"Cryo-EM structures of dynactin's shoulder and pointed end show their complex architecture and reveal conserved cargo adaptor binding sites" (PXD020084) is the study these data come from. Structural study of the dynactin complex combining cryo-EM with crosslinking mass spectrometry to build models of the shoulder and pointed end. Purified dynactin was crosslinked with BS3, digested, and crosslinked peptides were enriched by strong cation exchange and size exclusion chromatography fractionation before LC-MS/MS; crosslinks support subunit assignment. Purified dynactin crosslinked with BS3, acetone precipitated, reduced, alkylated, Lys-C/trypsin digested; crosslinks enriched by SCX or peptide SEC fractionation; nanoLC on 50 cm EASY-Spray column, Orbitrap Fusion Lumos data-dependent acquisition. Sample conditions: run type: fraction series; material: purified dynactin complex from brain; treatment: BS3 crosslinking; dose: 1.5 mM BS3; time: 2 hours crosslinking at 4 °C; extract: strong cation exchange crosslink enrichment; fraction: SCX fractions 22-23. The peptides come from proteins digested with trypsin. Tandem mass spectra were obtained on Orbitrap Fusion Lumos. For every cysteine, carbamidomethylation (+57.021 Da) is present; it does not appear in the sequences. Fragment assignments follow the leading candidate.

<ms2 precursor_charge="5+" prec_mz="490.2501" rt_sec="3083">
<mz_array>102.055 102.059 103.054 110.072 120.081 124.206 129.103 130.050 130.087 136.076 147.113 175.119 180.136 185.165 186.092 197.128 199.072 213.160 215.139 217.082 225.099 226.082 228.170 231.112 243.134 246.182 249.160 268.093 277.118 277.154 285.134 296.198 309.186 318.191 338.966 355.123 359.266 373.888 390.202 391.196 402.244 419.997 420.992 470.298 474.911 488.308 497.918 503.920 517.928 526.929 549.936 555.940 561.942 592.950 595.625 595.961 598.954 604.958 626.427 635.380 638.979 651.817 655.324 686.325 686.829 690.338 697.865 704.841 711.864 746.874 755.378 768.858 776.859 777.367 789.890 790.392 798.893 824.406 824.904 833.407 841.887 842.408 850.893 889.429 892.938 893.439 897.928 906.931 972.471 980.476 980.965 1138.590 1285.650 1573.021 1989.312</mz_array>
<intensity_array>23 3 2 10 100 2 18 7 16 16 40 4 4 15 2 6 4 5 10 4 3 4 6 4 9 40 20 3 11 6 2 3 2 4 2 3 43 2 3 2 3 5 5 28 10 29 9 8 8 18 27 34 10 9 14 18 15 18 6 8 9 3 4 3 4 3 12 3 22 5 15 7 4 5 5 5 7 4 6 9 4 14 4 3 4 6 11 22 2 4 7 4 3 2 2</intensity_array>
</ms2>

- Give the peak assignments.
  147.113,y1 +K
246.182,y2 +V
359.266,y3 +I
180.136,y3^2
488.308,y4 +E
635.380,y5 +F
318.191,y5^2
655.324,y11^2
277.154,b2 +LY
402.244,b6^2
1138.590,b9 +GYD
1285.650,b10 +F
711.864,b11^2 +H
474.911,b11^3
755.378,b12^2 +S
503.920,b12^3
798.893,b13^2 +S
842.408,b14^2 +S
561.942,b14^3
906.931,b15^2 +E
604.958,b15^3
129.103,y1-H2O
130.087,y1-NH3
228.170,y2-H2O
470.298,y4-H2O
309.186,y5-H2O^2
789.890,b13-H2O^2
833.407,b14-H2O^2
897.928,b15-H2O^2
249.160,a2
185.165,internal IV-CO
199.072,internal SE-H2O
213.160,internal IV
215.139,internal EI-CO
217.082,internal SE
225.099,internal HS
243.134,internal EI
277.118,internal EF
285.134,internal FH
390.202,internal FEI
102.055,immonium E
110.072,immonium H
120.081,immonium F
136.076,immonium Y
790.392,b13-H2O^2 13C

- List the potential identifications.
  LYLRKEGYDFHSSSEFEIVK
Reliability: 0.99
Lower-ranked matches: none found

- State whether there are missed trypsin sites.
  The missed-cleavage count is 2, with no cut after R4 and K5.

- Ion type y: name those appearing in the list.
  y1, y2, y3, y4, y5 and y11.

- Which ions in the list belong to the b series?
  b2, b6, b9, b10, b11, b12, b13, b14 and b15.

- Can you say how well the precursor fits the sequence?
  Calc. m/z 490.2507, error -1.1 ppm.